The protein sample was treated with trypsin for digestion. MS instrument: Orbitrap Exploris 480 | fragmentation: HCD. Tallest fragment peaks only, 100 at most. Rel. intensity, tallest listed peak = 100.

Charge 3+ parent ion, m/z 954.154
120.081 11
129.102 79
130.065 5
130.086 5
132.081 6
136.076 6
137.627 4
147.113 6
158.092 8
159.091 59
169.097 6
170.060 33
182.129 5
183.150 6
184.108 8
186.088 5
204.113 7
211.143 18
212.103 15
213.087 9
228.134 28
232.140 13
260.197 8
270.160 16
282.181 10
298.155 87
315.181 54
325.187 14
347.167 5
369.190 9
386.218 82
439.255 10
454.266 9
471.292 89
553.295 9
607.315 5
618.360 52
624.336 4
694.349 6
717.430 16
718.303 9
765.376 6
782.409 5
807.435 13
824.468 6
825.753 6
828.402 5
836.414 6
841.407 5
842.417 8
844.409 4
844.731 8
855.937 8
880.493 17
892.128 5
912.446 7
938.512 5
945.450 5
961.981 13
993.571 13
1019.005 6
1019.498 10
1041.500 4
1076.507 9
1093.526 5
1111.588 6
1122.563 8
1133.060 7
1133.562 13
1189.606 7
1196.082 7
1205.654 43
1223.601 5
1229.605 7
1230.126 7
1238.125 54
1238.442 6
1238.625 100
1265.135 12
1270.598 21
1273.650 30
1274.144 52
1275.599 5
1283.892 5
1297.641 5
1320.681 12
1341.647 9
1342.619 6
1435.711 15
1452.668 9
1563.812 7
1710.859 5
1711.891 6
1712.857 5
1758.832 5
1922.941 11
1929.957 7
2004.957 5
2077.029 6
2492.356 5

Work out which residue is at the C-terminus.
K (lysine).

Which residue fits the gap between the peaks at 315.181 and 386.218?
The distance between the peaks is 71.037, which fits the residue mass of alanine (A), 71.037.

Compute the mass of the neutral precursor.
The calculation (m/z − 1.00728) × 3 returns 2859.440 Da.

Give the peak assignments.
147.113  y1
260.197  y2
471.292  y4
618.360  y5
717.430  y6
880.493  y7
993.571  y8
1205.654  y10
1320.681  y11
1435.711  y12
1563.812  y13
782.409  y13++
1710.859  y14
855.937  y14++
1922.941  y16
961.981  y16++
1019.005  y17++
1076.507  y18++
1133.060  y19++
1189.606  y20++
1238.125  y21++
825.753  y21+++
1273.650  y22++
892.128  y23+++
315.181  b2
158.092  b2++
386.218  b3
824.468  b7
938.512  b8
1297.641  b11
828.402  b14++
129.102  y1-H2O
130.086  y1-NH3
454.266  y4-NH3
1229.605  y21-NH3++
1265.135  y22-NH3++
298.155  b2-NH3
369.190  b3-NH3
807.435  b7-NH3
1133.562  b10-NH3
169.097  internal-AP
183.150  internal-PL-CO
184.108  internal-NP-CO
211.143  internal-PL
212.103  internal-NP
213.087  internal-PD
228.134  internal-NL
282.181  internal-APL
325.187  internal-PNL
439.255  internal-PLID
553.295  internal-PLIDN
718.303  internal-PDFKDD
120.081  F immonium
136.076  Y immonium
159.091  W immonium
1019.498  y17++ iso1
1238.625  y21++ iso1
1274.144  y22++ iso1

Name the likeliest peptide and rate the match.
WKAPLIDNPDFKDDPDLYVFPNLK, 99%